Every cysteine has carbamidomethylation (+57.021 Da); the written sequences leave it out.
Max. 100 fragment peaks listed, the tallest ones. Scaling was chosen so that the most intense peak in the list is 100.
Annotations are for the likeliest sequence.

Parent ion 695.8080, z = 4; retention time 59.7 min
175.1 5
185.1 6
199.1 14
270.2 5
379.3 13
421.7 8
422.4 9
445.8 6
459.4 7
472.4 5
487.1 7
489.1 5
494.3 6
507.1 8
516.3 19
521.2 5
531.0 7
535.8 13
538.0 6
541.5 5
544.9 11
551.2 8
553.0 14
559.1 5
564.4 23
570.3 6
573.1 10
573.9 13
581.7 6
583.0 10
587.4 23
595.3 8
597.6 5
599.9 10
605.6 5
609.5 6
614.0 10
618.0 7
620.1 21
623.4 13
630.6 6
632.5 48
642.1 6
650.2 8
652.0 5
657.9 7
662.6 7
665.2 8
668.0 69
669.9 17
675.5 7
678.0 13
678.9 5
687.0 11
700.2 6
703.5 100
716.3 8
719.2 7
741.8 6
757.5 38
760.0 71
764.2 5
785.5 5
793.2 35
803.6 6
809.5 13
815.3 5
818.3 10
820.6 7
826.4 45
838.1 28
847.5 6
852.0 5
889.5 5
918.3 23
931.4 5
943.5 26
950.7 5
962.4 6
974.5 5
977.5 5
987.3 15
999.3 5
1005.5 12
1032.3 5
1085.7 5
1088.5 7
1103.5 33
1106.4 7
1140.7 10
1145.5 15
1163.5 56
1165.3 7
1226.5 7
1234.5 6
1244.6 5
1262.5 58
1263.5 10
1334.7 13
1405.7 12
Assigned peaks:
185.1  b2-H2O
379.3  y3
507.1  y13+++
516.3  y4
570.3  y5-NH3
587.4  y5
668.0  y11++
703.5  y12++
716.3  b7
757.5  y7
760.0  y13++
809.5  y14++
838.1  y15++
918.3  b9
943.5  y8
1005.5  b10
1103.5  y9
1106.4  b11
1145.5  b12-H2O
1163.5  b12
1262.5  b13
1334.7  y11
1405.7  y12
Proposed peptides: {"AMFHGGDSDSTGVIAACCWGLAHGFR": "near certain"}
Modified residues: only the fixed ones; Elemental formula: C119H174N36O36S3; Calculated mass: 2779.2054 Da; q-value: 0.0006; Source protein: ADP-ribosylhydrolase ARH1-like isoform X1 (LOC110078575, A0A6J0TQX5); Protein positions: 304-329

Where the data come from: Derived from Pogona vitticeps. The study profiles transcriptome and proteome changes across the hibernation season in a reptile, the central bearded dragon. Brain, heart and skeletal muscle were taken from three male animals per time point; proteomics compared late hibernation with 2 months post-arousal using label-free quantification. The enzyme used for digestion was trypsin. Spectra were acquired on Orbitrap Fusion Lumos. Low-resolution MS/MS; allow 0.5 m/z on fragment masses.